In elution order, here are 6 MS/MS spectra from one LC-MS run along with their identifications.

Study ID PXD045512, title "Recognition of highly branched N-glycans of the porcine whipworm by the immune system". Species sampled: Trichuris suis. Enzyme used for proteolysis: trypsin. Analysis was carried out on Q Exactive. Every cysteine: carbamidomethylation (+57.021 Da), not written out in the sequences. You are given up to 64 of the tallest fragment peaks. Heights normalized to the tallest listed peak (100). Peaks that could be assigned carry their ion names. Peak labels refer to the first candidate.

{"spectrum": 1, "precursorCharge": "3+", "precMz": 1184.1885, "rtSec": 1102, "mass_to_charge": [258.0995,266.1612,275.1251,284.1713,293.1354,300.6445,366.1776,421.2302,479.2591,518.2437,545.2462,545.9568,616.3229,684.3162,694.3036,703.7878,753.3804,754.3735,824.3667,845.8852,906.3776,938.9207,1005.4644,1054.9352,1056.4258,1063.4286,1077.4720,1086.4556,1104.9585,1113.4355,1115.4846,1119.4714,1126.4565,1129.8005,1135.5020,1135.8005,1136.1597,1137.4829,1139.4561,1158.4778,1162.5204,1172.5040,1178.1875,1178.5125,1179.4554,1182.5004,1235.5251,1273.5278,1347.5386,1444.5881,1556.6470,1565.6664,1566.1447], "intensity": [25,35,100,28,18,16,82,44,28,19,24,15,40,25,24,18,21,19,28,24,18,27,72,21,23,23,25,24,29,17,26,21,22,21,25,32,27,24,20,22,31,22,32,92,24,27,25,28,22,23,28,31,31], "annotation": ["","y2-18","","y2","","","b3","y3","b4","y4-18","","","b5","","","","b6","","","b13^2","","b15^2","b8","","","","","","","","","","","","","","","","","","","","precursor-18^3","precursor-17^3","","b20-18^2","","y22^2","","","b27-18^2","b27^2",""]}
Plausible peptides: {"VHELHHHDHHHHHGEGHHSSSSSEDKDHHK": 0.90}

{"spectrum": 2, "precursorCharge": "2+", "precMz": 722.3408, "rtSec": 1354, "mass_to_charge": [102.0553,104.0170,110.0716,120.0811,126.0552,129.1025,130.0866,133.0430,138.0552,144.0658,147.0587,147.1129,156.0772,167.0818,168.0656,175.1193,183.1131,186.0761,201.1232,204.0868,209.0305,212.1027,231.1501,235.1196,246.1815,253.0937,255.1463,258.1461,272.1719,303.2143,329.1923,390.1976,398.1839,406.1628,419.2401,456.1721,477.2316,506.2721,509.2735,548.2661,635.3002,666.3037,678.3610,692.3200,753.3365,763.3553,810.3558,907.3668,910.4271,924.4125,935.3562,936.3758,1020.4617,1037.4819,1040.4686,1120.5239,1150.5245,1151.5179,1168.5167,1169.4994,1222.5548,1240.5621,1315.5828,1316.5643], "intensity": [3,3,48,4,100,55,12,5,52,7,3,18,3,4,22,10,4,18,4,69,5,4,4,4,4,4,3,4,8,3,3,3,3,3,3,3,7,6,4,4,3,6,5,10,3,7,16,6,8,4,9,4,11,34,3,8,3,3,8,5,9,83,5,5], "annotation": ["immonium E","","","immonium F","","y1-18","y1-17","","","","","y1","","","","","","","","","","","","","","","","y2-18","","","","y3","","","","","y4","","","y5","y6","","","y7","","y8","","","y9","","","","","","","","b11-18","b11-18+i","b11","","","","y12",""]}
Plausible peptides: {"KFEEFAGSASNEK": 0.90}
From protein: glucuronosyltransferase (M513_02687, A0A085MH87)
Organism: Trichuris suis

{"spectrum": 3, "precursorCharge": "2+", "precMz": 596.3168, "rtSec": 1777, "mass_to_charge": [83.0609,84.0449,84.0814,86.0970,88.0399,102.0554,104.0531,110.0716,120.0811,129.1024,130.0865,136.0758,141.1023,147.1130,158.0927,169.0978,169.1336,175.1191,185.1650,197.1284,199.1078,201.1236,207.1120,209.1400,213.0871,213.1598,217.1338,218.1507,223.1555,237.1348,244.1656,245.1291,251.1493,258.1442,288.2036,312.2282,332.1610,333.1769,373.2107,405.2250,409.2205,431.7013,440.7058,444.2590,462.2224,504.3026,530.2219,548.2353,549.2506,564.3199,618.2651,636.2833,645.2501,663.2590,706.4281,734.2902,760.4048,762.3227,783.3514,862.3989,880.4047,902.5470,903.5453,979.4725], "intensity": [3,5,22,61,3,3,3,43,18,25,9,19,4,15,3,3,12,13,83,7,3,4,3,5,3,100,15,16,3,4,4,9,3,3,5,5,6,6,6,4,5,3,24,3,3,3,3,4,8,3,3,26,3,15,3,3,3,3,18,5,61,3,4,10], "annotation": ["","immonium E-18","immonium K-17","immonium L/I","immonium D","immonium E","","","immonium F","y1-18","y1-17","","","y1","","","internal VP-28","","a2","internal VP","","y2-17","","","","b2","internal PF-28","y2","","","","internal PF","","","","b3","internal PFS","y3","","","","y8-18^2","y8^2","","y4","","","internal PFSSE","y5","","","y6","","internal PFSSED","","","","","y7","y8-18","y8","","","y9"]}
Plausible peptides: {"VIVPFSSEDAK": 0.99}

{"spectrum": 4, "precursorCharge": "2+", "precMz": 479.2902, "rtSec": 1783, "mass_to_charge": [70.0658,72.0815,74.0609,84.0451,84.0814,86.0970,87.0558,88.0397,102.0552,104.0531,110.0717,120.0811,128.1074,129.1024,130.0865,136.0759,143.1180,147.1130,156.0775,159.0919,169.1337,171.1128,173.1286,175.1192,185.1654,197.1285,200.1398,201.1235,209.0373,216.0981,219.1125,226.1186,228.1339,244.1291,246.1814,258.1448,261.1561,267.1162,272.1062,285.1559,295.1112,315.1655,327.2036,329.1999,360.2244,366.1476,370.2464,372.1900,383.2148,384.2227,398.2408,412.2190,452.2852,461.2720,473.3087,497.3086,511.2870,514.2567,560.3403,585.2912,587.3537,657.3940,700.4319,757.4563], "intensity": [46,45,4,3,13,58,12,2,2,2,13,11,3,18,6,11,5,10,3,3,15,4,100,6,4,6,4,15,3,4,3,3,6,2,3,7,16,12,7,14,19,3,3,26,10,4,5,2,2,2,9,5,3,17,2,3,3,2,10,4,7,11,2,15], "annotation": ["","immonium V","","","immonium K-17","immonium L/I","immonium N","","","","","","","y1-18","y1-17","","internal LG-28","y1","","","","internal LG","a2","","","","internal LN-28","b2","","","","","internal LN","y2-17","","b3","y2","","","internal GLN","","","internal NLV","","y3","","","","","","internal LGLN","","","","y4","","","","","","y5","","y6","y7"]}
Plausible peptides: {"SLGLNLVNK": 0.99}

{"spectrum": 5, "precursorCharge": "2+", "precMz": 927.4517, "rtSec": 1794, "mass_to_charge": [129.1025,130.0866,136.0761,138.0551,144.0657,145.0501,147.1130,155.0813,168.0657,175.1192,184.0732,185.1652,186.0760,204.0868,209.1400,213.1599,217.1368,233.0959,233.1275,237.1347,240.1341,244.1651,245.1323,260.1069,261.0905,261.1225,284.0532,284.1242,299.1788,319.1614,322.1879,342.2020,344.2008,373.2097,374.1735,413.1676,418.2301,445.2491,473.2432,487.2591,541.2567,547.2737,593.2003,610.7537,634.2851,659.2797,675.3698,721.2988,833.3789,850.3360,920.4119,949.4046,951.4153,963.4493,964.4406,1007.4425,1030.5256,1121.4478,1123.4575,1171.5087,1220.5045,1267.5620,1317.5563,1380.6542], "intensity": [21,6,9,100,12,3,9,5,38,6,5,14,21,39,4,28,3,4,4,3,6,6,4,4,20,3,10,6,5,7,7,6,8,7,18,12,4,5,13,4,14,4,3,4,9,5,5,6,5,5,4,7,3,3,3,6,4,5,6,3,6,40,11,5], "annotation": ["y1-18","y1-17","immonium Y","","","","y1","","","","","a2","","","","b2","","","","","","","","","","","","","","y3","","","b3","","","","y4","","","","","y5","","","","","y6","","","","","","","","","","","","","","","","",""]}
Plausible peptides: {"VLMQLPYSSCKEVGDK": 0.90}

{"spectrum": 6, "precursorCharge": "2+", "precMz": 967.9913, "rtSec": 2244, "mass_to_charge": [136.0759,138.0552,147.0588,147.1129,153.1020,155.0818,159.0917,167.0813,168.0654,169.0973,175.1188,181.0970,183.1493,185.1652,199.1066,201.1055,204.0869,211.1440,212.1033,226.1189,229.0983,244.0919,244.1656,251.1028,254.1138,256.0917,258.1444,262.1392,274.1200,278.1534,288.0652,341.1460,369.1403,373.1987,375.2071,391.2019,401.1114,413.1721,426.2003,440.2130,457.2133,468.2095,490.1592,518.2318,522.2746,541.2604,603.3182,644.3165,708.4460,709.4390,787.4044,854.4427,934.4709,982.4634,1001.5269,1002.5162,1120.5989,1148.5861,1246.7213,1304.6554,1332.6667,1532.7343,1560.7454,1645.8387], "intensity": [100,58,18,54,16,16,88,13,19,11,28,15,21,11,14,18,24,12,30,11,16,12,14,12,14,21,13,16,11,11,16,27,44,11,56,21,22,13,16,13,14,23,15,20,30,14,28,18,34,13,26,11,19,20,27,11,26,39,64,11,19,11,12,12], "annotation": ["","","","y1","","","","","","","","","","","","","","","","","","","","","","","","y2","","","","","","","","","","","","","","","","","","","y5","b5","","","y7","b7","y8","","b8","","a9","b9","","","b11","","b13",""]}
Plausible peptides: {"RFPENPIFFPSPMLDK": 0.99}
From protein: PDZ domain-containing protein (M514_17550, A0A085NL54)
Organism: Trichuris suis